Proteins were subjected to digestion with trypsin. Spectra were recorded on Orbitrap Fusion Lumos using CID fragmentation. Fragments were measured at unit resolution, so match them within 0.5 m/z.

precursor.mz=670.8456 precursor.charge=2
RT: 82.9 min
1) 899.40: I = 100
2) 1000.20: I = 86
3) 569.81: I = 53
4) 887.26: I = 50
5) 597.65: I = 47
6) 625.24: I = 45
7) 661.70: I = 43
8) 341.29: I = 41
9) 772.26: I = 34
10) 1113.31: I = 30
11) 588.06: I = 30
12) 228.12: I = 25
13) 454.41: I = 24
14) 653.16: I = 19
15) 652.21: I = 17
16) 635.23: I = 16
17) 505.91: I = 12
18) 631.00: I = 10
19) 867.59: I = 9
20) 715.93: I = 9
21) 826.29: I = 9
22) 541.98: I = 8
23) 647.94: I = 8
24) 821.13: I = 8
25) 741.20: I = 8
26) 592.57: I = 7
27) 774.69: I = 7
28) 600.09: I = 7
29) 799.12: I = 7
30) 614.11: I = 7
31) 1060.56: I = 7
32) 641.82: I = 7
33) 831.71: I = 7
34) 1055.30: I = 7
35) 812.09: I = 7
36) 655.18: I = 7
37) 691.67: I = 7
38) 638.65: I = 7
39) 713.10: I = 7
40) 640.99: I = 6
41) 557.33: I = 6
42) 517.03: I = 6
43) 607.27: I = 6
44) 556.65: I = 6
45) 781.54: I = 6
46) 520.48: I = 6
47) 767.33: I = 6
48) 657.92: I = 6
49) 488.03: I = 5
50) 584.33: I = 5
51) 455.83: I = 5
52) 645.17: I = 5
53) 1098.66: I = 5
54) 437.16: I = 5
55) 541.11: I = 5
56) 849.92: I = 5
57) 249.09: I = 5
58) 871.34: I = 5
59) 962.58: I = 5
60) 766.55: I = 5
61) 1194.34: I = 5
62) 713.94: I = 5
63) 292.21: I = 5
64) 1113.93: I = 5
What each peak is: 517.03 -> y4; 772.26 -> y7; 887.26 -> y8; 1000.20 -> y9; 1113.31 -> y10; 228.12 -> b2; 341.29 -> b3; 454.41 -> b4; 767.33 -> b7; 1060.56 -> b10; 437.16 -> b4-NH3; 652.21 -> b6-H2O; 653.16 -> y6-H2O or b6-NH3; 661.70 -> prec-H2O(2+)
Top hit: INLIDTPGHVDF (prob. 0.50); else INIIDTPGHVDF (prob. 0.50)
Neutral mass: 1339.677 Da